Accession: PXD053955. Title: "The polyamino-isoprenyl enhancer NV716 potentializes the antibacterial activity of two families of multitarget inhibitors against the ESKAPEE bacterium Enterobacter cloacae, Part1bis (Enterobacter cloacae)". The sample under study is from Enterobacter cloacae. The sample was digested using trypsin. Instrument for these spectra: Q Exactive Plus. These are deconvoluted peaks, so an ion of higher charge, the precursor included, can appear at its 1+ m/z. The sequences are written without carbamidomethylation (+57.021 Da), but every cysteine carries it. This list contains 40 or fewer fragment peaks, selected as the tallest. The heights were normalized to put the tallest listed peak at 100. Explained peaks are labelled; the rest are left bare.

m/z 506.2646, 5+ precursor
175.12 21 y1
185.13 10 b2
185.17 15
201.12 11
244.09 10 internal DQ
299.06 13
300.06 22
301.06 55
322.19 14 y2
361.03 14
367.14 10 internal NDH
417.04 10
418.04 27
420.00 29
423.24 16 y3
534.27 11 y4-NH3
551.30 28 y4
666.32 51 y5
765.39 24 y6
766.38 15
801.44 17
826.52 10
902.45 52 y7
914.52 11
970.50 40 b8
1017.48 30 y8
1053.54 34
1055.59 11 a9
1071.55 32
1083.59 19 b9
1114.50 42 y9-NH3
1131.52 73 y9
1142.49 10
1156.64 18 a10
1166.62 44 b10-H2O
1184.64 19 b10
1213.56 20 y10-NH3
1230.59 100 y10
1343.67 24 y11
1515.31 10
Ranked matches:
  IAEHYKLDLTIVNDHVDQTFR (99%)
Elemental formula: C113H175N31O35; Precursor mass error: -0.0 ppm; Explained intensity: 67%; Cleavages seen: 14 of 20; Observed mass: 2526.287 Da; Order not fixed by the main ion series: I1-A2, E3-D8